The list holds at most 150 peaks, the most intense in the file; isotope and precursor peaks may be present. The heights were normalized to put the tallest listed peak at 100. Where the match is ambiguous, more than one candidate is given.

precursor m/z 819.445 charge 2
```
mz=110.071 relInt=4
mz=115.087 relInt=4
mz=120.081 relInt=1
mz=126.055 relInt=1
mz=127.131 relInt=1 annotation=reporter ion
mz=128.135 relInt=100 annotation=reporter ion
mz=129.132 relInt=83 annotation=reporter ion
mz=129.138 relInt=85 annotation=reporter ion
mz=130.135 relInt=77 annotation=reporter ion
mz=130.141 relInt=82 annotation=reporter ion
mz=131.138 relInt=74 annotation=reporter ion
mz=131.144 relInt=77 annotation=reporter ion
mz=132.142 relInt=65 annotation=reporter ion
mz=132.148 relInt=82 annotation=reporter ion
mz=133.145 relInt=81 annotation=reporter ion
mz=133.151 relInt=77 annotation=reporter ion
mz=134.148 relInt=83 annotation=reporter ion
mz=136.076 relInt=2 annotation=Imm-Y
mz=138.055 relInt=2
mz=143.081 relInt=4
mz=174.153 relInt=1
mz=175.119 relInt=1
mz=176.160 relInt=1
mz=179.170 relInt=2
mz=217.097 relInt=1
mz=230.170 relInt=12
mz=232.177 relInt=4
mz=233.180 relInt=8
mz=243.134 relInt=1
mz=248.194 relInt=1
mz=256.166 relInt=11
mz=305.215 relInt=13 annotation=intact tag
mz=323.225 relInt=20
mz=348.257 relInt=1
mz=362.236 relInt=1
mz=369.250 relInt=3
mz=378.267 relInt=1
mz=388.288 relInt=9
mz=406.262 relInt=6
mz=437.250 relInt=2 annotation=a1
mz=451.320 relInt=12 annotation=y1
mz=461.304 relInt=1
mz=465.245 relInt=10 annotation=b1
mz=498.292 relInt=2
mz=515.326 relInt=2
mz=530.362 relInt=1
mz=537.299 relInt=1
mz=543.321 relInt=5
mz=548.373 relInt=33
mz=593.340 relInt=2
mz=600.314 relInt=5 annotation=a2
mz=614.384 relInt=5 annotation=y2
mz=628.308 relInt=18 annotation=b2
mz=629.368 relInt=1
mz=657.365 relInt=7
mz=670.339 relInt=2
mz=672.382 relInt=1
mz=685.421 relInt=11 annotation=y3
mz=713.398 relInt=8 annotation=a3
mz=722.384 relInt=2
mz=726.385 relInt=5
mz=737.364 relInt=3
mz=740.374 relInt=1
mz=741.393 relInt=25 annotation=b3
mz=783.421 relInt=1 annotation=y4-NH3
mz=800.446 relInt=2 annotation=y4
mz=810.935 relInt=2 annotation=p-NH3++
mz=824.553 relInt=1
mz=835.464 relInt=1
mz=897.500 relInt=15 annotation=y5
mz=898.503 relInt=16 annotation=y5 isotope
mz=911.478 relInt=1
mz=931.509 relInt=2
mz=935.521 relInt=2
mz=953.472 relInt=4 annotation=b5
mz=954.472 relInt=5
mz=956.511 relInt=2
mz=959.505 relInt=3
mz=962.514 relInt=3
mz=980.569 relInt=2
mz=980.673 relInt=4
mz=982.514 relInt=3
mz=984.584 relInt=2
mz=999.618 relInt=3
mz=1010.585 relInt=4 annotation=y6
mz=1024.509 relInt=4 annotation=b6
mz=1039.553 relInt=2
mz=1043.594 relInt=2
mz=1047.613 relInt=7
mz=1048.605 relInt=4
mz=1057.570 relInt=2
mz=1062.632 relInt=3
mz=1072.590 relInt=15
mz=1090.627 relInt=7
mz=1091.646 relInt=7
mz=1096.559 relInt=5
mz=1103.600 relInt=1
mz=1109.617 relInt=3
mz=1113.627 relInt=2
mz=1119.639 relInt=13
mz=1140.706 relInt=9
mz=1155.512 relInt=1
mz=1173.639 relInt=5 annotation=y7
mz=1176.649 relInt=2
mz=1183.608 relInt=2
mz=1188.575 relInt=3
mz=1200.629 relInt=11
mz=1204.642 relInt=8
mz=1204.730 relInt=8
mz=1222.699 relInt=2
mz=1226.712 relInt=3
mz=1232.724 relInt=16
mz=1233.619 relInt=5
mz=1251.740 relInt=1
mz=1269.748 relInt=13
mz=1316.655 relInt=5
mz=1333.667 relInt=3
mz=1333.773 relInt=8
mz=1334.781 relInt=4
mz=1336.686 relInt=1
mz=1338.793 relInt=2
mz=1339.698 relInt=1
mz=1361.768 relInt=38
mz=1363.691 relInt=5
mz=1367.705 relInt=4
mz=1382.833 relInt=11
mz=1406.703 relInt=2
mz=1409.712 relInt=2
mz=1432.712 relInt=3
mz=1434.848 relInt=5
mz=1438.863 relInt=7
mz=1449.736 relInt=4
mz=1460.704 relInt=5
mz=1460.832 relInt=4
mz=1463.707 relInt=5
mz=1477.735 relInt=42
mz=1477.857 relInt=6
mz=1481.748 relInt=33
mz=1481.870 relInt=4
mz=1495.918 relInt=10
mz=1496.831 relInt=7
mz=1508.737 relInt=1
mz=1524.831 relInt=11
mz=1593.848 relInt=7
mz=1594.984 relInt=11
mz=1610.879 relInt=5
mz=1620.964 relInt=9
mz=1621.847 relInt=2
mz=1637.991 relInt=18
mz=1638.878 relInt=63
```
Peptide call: (+304.21)-C(+57.02)YLPDAYK(+304.21) 99%
Mods: a TMTpro tag on the N-terminus, carbamidomethylation on C1 and a TMTpro tag on K8; Formula: C63[13C]14H118N12[15N]4O20S; Monoisotopic mass: 1636.8780 Da; Intensity explained: 61%; Bonds covered: 7 of 7; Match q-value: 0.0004; Observed mass: 1636.875 Da

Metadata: The specimen is from Rattus norvegicus. Sample details: material: hippocampus; time: aged (70 weeks old at start); tmt mix: ethanol gavage and water gavage rats; fraction: 6. The digestion used trypsin. MS instrument: Q Exactive HF.